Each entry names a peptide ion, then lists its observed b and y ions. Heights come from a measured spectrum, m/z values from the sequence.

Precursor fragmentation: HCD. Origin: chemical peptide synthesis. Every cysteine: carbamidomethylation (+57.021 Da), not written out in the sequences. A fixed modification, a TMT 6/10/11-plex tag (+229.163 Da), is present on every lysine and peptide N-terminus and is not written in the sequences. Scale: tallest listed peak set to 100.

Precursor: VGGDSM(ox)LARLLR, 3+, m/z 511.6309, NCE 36
792.376,9 (b6)
679.887,9 (b11²⁺)
645.341,36 (b5)
623.345,5 (b10²⁺)
602.827,5 (y11²⁺)
566.803,6 (b9²⁺)
558.308,100 (b4)
488.292,21 (y8²⁺)
443.282,9 (b3)
401.287,15 (y3)
386.260,7 (b2)
371.258,9 (y6²⁺)
329.239,13 (b1)
314.716,5 (y5²⁺)
288.203,8 (y2)
279.198,2 (y4²⁺)
175.119,64 (y1)

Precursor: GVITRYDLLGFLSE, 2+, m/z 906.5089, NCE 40
1464.841,2 (b11)
1317.773,6 (b10)
1147.667,4 (b8)
1034.583,14 (b7)
789.466,5 (b12²⁺)
756.493,2 (b5)
732.924,20 (b11²⁺)
659.390,43 (b10²⁺)
630.879,11 (b9²⁺)
600.392,15 (b4)
574.337,20 (b8²⁺)
517.795,100 (b7²⁺)
499.344,29 (b3)
386.260,28 (b2)
348.177,2 (y3)
287.192,23 (b1)
235.092,36 (y2)
148.060,16 (y1)

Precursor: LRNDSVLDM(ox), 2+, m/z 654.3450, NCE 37
1142.637,8 (b8)
1027.610,8 (b7)
914.526,25 (b6)
815.457,18 (b5)
728.425,17 (b4)
571.822,100 (b8²⁺)
514.309,31 (b7²⁺)
499.355,3 (b2)
457.766,32 (b6²⁺)
408.232,35 (b5²⁺)
394.164,3 (y3)
364.716,72 (b4²⁺)
343.254,3 (b1)
281.080,19 (y2)
166.053,18 (y1)

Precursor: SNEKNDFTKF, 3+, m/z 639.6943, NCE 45
1394.732,2 (b8)
1293.684,2 (b7)
1146.615,11 (b6)
1031.589,3 (b5)
1000.530,9 (y6)
886.487,10 (y5)
800.940,2 (y9²⁺)
771.460,41 (y4)
697.869,4 (b8²⁺)
679.398,5 (y7²⁺)
647.346,10 (b7²⁺)
624.392,40 (y3)
573.811,100 (b6²⁺)
560.288,41 (b3)
523.344,42 (y2)
516.298,11 (b5²⁺)
459.276,5 (b4²⁺)
431.245,35 (b2)
317.202,42 (b1)
166.086,3 (y1)

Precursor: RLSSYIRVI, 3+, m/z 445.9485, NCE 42
950.567,14 (y8)
949.567,5 (b6)
837.483,36 (y7)
836.483,25 (b5)
750.451,25 (y6)
673.419,11 (b4)
663.419,33 (y5)
586.387,2 (b3)
553.338,4 (b7²⁺)
500.355,68 (y4)
475.787,16 (y8²⁺)
475.287,43 (b6²⁺)
419.245,34 (y7²⁺)
418.745,100 (b5²⁺)
387.271,67 (y3)
386.271,8 (b1)
337.213,43 (b4²⁺)
293.697,9 (b3²⁺)
250.681,2 (y4²⁺)
250.181,12 (b2²⁺)
231.170,9 (y2)
194.139,4 (y3²⁺)
193.639,49 (b1²⁺)
132.102,19 (y1)